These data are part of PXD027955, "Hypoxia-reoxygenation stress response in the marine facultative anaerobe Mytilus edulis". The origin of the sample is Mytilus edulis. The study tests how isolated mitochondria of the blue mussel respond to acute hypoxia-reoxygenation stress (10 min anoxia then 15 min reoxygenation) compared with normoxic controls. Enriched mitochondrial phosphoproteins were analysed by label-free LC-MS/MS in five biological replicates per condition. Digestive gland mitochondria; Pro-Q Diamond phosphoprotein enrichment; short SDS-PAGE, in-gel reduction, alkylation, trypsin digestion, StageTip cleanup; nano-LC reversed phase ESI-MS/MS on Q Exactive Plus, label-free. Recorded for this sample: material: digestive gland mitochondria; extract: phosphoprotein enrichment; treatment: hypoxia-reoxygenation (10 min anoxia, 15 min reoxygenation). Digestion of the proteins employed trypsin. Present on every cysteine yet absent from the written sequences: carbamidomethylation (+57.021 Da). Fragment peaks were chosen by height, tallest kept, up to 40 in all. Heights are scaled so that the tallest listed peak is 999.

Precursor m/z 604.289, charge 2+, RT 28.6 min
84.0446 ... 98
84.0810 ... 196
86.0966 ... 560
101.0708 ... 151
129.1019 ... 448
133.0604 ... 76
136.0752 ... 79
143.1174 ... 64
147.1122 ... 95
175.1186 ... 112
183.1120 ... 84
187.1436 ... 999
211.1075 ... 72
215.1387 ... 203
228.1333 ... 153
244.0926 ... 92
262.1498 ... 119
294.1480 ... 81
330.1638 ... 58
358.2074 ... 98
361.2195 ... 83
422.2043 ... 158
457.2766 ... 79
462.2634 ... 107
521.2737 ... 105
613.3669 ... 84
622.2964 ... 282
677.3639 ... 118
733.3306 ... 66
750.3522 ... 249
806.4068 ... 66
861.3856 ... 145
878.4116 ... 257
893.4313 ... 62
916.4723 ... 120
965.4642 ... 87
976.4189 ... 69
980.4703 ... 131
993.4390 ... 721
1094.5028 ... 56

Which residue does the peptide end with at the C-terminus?
Arginine, i.e. R.

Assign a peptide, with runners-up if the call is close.
TLDQQCTVSR
Confidence: near certain

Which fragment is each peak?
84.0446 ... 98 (immonium Q-17)
84.0810 ... 196 (unassigned)
86.0966 ... 560 (immonium L/I)
101.0708 ... 151 (immonium Q)
129.1019 ... 448 (unassigned)
133.0604 ... 76 (unassigned)
136.0752 ... 79 (unassigned)
143.1174 ... 64 (unassigned)
147.1122 ... 95 (unassigned)
175.1186 ... 112 (y1)
183.1120 ... 84 (unassigned)
187.1436 ... 999 (a2)
211.1075 ... 72 (unassigned)
215.1387 ... 203 (b2)
228.1333 ... 153 (unassigned)
244.0926 ... 92 (int(DQ))
262.1498 ... 119 (y2)
294.1480 ... 81 (unassigned)
330.1638 ... 58 (b3)
358.2074 ... 98 (unassigned)
361.2195 ... 83 (y3)
422.2043 ... 158 (unassigned)
457.2766 ... 79 (unassigned)
462.2634 ... 107 (y4)
521.2737 ... 105 (unassigned)
613.3669 ... 84 (unassigned)
622.2964 ... 282 (y5)
677.3639 ... 118 (unassigned)
733.3306 ... 66 (y6-17)
750.3522 ... 249 (y6)
806.4068 ... 66 (unassigned)
861.3856 ... 145 (y7-17)
878.4116 ... 257 (y7)
893.4313 ... 62 (unassigned)
916.4723 ... 120 (unassigned)
965.4642 ... 87 (unassigned)
976.4189 ... 69 (y8-17)
980.4703 ... 131 (unassigned)
993.4390 ... 721 (y8)
1094.5028 ... 56 (unassigned)